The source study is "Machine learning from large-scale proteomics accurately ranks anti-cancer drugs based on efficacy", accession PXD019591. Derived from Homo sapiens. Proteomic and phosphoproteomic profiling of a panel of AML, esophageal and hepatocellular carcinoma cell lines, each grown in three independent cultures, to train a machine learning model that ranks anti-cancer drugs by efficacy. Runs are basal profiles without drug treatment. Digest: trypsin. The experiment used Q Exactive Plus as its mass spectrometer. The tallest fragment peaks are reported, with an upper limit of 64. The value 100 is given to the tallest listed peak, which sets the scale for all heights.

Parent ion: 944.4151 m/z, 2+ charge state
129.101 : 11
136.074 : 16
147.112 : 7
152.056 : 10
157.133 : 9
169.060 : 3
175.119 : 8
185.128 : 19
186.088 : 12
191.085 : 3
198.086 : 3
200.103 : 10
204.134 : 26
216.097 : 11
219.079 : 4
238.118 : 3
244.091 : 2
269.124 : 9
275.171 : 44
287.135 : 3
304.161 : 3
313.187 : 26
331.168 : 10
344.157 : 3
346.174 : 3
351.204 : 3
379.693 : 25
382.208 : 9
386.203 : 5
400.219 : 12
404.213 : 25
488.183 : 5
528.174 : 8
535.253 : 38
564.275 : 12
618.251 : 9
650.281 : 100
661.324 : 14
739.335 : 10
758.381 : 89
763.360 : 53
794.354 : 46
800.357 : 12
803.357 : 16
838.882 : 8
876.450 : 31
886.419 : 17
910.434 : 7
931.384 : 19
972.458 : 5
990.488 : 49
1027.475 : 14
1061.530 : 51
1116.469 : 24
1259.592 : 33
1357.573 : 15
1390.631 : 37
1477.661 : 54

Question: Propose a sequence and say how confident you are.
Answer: IAQSMS[+79.9663]EANLIDMEAGK
Probability: 99%

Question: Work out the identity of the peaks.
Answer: 129.101 [y1-H2O] | 147.112 [y1] | 157.133 [a2] | 185.128 [b2] | 186.088 [AN internal] | 191.085 [SM-CO internal] | 198.086 [QS-H2O internal] | 200.103 [AQ internal] | 204.134 [y2] | 216.097 [QS internal] | 219.079 [SM internal] | 269.124 [AQS-H2O internal] | 275.171 [y3] | 287.135 [AQS internal] | 313.187 [b3] | 382.208 [b4-H2O] | 386.203 [y4-H2O] | 400.219 [b4] | 404.213 [y4] | 535.253 [y5] | 650.281 [y6] | 739.335 [y14-H3PO4 2+] | 763.360 [y7] | 800.357 [b8-H3PO4] | 803.357 [y15-H3PO4 2+] | 838.882 [y16-H3PO4 2+] | 876.450 [y8] | 990.488 [y9] | 1027.475 [b10-H3PO4] | 1061.530 [y10] | 1259.592 [y12-H3PO4] | 1357.573 [y12] | 1390.631 [y13-H3PO4] | 1477.661 [y14-H3PO4]